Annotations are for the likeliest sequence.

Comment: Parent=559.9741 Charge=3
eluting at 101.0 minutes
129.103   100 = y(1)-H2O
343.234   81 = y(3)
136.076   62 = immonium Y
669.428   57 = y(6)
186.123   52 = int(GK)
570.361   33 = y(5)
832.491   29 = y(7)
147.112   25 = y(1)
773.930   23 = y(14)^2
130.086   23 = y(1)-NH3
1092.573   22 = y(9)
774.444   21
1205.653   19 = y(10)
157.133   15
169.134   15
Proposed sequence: MGVGKLEMYVLNPVK
Chance of being right: 99%
PTMs: none | Theoretical neutral mass: 1676.8994 Da | Matched intensity: 91%

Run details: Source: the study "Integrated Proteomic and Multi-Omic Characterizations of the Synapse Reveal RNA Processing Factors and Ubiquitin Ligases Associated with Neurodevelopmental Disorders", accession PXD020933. Species in the dataset: Homo sapiens and Mus musculus. The sample: material: fetal cortex; time: third trimester; extract: postsynaptic density fraction. Proteolysis was carried out with trypsin. Precursors were fragmented using HCD; instrument: Q Exactive.